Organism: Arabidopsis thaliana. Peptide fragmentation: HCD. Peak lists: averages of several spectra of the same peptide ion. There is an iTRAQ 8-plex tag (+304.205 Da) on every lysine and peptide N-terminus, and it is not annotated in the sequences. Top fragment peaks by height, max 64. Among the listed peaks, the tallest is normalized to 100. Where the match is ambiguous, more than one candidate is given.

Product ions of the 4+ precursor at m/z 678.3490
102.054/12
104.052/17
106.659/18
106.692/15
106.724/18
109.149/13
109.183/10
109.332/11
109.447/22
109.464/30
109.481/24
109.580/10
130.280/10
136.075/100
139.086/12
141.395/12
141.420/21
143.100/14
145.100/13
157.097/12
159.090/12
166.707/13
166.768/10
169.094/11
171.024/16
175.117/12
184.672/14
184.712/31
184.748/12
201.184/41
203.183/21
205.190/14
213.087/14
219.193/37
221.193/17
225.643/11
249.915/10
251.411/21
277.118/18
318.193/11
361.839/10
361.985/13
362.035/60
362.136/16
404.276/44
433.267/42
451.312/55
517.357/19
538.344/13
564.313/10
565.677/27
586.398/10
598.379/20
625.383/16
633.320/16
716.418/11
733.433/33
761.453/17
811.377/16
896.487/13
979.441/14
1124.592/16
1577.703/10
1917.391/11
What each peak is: 451.312 y1 | 538.344 y2 | 625.383 y3 | 404.276 b1 | 517.357 b2 | 733.433 b4 | 896.487 b5 | 1124.592 b7 | 102.054 Imm-E | 104.052 Imm-M | 136.075 Imm-Y
Best hit: VLSEYLDMFEASPSPN(+0.98)SSK, probability 0.90
Elemental formula: C106[13C]14H188N26[15N]2O40S; Monoisotopic mass: 2709.3669 Da; Intensity explained: 27%; Bonds covered: 8 of 18; From protein: Presequence protease 1, chloroplastic/mitochondrial (PREP1, Q9LJL3)